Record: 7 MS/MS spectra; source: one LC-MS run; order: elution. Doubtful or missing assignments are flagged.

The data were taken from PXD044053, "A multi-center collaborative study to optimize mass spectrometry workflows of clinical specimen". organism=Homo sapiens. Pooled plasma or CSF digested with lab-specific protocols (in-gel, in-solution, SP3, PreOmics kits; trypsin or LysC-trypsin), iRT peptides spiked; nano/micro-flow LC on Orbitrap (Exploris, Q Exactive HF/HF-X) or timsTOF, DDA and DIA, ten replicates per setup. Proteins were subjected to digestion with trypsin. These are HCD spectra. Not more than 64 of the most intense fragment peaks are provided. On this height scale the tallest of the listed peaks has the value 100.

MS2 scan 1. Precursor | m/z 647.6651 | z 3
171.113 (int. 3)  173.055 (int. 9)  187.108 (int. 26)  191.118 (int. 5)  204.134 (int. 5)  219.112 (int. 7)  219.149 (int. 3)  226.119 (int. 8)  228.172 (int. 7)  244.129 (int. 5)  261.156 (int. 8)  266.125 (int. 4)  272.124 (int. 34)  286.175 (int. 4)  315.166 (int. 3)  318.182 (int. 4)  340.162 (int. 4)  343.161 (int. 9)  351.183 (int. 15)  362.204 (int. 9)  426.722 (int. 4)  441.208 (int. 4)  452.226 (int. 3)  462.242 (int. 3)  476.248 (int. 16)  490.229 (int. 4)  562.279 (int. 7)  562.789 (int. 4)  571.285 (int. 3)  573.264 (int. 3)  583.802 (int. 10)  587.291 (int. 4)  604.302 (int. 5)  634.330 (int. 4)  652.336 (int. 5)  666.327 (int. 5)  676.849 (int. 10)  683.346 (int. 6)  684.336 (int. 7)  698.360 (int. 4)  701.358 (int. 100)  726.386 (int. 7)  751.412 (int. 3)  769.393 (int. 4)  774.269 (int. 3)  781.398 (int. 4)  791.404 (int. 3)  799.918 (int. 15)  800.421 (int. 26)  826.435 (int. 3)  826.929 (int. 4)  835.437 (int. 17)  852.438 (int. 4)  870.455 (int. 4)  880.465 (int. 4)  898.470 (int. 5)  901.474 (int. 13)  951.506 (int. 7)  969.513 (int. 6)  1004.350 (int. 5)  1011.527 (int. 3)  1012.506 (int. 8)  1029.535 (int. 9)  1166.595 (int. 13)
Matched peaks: [(204.134, "y2+"), (261.156, "y3+"), (362.204, "y4+"), (476.248, "y5+"), (604.302, "y6+"), (701.358, "y7+"), (351.183, "y7++"), (800.421, "y8+"), (901.474, "y9+"), (1029.535, "y10+"), (1166.595, "y11+"), (583.802, "y11++"), (676.849, "y12++"), (726.386, "y13++"), (799.918, "y14++"), (835.437, "y15++"), (173.055, "b2+"), (272.124, "b3+"), (343.161, "b4+"), (490.229, "b5+"), (571.285, "b10++"), (187.108, "y2-NH3+"), (683.346, "y7-H2O+"), (684.336, "y7-NH3+"), (1011.527, "y10-H2O+"), (1012.506, "y10-NH3+"), (791.404, "y14-NH3++"), (826.435, "y15-H2O++"), (826.929, "y15-NH3++"), (562.279, "b10-H2O++"), (781.398, "b14-H2O++"), (244.129, "a3+"), (315.166, "a4+"), (171.113, "internal VA"), (191.118, "internal AF-CO"), (219.112, "internal AF"), (226.119, "internal PQ"), (266.125, "internal HQ"), (286.175, "internal VK[Carboxymethyl]"), (318.182, "internal VAF"), (340.162, "internal PQN"), (441.208, "internal PQNT"), (452.226, "internal K[Carboxymethyl]HQ")]
Putative peptide: GDVAFVK[Carboxymethyl]HQTVPQNTGGK
Estimated probability: 0.75
Lower-ranked matches: none found
Neutral mass: 1939.973 Da

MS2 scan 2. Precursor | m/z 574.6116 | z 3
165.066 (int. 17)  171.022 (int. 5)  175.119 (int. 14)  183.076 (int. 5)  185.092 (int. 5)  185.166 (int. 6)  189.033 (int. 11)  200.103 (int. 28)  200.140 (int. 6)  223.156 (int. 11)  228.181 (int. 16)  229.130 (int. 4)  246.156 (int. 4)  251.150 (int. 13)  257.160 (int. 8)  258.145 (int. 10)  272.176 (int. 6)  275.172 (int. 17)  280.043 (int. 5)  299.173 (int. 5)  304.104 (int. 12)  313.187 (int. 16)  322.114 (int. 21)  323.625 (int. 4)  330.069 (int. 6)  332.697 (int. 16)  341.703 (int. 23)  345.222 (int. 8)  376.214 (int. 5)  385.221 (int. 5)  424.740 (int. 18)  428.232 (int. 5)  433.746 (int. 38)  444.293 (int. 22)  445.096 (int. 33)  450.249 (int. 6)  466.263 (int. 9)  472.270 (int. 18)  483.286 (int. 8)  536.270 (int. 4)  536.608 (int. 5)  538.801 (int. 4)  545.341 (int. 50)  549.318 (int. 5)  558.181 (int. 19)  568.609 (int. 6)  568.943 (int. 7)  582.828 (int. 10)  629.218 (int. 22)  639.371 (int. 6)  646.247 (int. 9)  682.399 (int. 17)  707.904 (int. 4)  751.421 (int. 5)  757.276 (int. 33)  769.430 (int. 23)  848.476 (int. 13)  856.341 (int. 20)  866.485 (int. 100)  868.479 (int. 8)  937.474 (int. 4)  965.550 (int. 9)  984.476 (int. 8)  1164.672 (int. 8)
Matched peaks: no ion series assigned
Putative peptide: no confident match
Neutral mass: 1720.813 Da

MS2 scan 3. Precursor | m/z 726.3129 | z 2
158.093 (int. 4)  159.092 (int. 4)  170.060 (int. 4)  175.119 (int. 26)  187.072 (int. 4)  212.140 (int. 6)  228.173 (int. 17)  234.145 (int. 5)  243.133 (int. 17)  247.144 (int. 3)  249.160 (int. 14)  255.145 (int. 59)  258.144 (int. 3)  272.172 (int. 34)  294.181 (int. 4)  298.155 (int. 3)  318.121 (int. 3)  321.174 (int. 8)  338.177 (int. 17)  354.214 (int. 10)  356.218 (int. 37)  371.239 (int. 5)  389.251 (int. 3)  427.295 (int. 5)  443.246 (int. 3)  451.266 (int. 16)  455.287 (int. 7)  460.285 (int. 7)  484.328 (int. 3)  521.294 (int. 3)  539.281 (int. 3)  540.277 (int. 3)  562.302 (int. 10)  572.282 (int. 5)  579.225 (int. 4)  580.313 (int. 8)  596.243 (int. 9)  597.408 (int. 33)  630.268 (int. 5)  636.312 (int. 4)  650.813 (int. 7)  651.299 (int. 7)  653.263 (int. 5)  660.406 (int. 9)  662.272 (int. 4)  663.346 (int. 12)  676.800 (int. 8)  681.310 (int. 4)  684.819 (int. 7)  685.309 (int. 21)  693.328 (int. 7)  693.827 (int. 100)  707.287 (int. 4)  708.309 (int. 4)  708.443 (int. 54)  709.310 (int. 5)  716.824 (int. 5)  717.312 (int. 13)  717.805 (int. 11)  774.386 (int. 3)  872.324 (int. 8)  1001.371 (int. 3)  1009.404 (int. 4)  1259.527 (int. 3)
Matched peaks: [(175.119, "y1+"), (338.177, "y2+"), (451.266, "y3+"), (580.313, "y4+"), (1009.404, "y7+"), (662.272, "y9++"), (443.246, "b3+"), (596.243, "b4+"), (872.324, "b6+"), (1001.371, "b7+"), (158.093, "y1-NH3+"), (562.302, "y4-H2O+"), (653.263, "y9-H2O++"), (298.155, "b2-NH3+"), (579.225, "b4-NH3+"), (707.287, "b5-H2O+"), (1259.527, "b9-H2O+"), (630.268, "b9-H2O++"), (717.312, "precursor-H2O++"), (717.805, "precursor-NH3++"), (159.092, "Imm-W")]
Putative peptide: KWQEEM[Oxidation]ELYR with an aluminium ion in place of three protons (+23.958 Da) (unlocalised)
Estimated probability: 0.90
Lower-ranked matches: none found
Neutral mass: 1450.611 Da

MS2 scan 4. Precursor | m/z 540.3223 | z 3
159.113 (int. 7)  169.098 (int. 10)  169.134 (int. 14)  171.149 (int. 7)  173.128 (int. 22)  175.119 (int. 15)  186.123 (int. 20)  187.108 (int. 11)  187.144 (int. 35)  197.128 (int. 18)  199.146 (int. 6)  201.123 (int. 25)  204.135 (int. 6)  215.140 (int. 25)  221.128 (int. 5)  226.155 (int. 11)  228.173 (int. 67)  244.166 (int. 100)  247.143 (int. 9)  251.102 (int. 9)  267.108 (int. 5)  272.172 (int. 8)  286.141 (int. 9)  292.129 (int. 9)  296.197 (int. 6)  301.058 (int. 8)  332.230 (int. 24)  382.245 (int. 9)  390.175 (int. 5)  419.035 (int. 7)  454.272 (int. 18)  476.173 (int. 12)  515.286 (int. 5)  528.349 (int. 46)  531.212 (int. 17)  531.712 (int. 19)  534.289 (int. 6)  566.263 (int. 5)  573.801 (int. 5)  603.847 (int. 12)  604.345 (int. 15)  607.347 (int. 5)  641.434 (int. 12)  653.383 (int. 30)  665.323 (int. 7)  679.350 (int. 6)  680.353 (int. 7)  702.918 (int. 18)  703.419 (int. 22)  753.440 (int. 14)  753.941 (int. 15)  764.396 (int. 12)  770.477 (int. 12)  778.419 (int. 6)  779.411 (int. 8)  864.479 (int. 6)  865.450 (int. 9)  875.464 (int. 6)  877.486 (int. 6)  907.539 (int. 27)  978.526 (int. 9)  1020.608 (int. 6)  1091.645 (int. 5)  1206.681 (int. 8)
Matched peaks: [(204.135, "y1+"), (332.230, "y2+"), (528.349, "y4+"), (641.434, "y5+"), (770.477, "y6+"), (907.539, "y7+"), (454.272, "y7++"), (1091.645, "y9+"), (1206.681, "y10+"), (603.847, "y10++"), (653.383, "y11++"), (702.918, "y12++"), (753.440, "y13++"), (215.140, "b2+"), (978.526, "b9+"), (186.123, "y1-H2O+"), (187.108, "y1-NH3+"), (197.128, "b2-H2O+"), (296.197, "b3-H2O+"), (187.144, "a2+"), (286.141, "internal VDA"), (604.345, "y10++ isotope"), (703.419, "y12++ isotope"), (753.941, "y13++ isotope")]
Putative peptide: ITVVDALHEIPVKK[Carbamidomethyl]
Estimated probability: 0.65
Lower-ranked matches: ITVVDALHEIPVK[Carbamidomethyl]K (0.10)
Neutral mass: 1617.945 Da

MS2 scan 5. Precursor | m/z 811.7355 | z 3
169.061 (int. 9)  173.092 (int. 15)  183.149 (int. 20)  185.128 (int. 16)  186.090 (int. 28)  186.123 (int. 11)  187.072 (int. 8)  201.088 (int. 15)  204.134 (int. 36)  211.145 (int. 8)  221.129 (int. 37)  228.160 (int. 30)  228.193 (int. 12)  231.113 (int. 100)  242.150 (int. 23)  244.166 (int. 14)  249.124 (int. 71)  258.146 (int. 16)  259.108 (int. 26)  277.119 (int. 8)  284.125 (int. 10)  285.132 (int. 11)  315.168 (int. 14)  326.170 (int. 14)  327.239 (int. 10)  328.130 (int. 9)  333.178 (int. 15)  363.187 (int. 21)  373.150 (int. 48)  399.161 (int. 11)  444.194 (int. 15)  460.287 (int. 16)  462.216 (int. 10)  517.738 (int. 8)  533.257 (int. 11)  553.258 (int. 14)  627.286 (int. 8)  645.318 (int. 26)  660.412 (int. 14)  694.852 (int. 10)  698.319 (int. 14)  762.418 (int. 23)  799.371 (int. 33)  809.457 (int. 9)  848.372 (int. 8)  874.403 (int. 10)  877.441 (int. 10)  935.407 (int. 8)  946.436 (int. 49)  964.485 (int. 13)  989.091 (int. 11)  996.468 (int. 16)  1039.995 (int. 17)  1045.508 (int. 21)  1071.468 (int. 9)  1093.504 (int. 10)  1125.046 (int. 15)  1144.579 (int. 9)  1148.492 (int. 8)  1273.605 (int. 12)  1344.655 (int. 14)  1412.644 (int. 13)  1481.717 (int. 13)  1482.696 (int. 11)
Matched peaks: [(627.286, "y6+"), (698.319, "y7+"), (799.371, "y8+"), (946.436, "y9+"), (1045.508, "y10+"), (1144.579, "y11+"), (1273.605, "y12+"), (1344.655, "y13+"), (1481.717, "y14+"), (874.403, "y16++"), (996.468, "y18++"), (1039.995, "y19++"), (1125.046, "y21++"), (185.128, "b2+"), (242.150, "b3+"), (645.318, "b12++"), (694.852, "b13++"), (258.146, "internal GIS")]
Putative peptide: ALGISPFHEHAEVVFTAND[Dehydrated]SGPR
Estimated probability: 0.55
Lower-ranked matches: ALGISPFHEHAEVVFTANDS[Dehydrated]GPR (0.25)
Neutral mass: 2432.185 Da

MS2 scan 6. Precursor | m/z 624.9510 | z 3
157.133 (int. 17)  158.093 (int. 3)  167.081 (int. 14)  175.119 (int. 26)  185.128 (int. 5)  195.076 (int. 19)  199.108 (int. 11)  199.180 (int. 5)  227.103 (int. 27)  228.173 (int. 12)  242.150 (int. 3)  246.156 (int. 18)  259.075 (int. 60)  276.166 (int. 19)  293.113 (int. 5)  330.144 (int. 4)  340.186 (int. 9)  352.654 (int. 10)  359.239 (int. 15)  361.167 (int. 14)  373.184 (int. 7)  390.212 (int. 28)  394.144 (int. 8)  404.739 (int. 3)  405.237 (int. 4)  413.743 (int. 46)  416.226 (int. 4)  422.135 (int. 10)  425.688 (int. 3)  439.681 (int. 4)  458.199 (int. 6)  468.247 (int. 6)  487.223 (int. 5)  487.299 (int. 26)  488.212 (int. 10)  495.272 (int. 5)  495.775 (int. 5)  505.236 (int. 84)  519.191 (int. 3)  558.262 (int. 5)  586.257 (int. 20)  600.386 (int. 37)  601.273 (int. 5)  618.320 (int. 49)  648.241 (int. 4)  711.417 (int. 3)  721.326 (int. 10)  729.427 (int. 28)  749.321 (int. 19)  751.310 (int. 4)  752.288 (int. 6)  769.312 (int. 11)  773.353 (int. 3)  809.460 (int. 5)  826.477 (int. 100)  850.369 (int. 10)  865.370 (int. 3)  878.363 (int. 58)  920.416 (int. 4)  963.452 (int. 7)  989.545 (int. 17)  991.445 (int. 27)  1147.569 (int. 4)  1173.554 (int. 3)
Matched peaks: [(175.119, "y1+"), (276.166, "y2+"), (390.212, "y3+"), (505.236, "y4+"), (618.320, "y5+"), (769.312, "y6+"), (601.273, "y14+++"), (458.199, "b4+"), (586.257, "b5+"), (749.321, "b6+"), (878.363, "b7+"), (439.681, "b7++"), (991.445, "b8+"), (158.093, "y1-NH3+"), (373.184, "y3-NH3+"), (487.223, "y4-H2O+"), (488.212, "y4-NH3+"), (751.310, "y6-H2O+"), (752.288, "y6-NH3+"), (865.370, "y7-NH3+"), (558.262, "a5+"), (721.326, "a6+"), (850.369, "a7+"), (963.452, "a8+")]
Putative peptide: ADRDQYELLC[Trioxidation]LDNTR
Estimated probability: 0.90
Lower-ranked matches: none found
Modifications: trioxidation on C10
Formula: C75H121N23O31S
Explained intensity: 42%
Neutral mass: 1871.831 Da

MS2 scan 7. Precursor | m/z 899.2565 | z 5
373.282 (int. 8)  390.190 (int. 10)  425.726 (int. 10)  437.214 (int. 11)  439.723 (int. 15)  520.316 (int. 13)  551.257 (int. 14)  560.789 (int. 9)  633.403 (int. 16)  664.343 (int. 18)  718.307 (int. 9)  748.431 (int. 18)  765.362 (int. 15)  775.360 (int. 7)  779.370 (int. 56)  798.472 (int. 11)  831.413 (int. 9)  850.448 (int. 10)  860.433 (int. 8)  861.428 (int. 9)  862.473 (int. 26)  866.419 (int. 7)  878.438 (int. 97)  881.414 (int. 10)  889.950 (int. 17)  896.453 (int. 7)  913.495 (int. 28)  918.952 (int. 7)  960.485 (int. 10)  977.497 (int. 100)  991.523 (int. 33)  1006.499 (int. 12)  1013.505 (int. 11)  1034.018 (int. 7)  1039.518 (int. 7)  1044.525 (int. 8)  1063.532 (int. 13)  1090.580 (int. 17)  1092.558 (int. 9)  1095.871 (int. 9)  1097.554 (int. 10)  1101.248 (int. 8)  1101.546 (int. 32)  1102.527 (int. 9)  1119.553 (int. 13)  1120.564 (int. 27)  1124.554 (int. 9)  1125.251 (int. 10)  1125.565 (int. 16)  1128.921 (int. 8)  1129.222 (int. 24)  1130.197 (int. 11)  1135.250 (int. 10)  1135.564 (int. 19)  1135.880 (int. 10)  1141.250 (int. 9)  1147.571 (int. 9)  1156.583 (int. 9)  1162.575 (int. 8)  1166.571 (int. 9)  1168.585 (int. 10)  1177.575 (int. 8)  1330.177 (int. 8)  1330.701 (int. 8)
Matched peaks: [(373.282, "y3+"), (520.316, "y4+"), (633.403, "y5+"), (748.431, "y6+"), (862.473, "y7+"), (977.497, "y8+"), (1090.580, "y9+"), (437.214, "b4+"), (551.257, "b5+"), (664.343, "b6+"), (779.370, "b7+"), (390.190, "b7++"), (878.438, "b8+"), (439.723, "b8++"), (991.523, "b9+"), (1120.564, "b10+"), (560.789, "b10++"), (1177.575, "b11+"), (775.360, "b14++"), (1097.554, "b20++"), (798.472, "y7-CH4SO+"), (913.495, "y8-CH4SO+"), (960.485, "y8-NH3+"), (860.433, "b8-H2O+"), (850.448, "a8+")]
Putative peptide: LGEHNIDVLEGN[Deamidated]EQFINAAKIITHPNFNGNTLDNDIM[Oxidation]LIK
Estimated probability: 0.30
Lower-ranked matches: LGEHNIDVLEGNEQ[Deamidated]FINAAKIITHPNFNGNTLDNDIM[Oxidation]LIK (0.20); LGEHNIDVLEGNEQFINAAKIITHPNFN[Deamidated]GNTLDNDIM[Oxidation]LIK (0.15); LGEHNIDVLEGNEQFIN[Deamidated]AAKIITHPNFNGNTLDNDIM[Oxidation]LIK (0.05)
Neutral mass: 4491.246 Da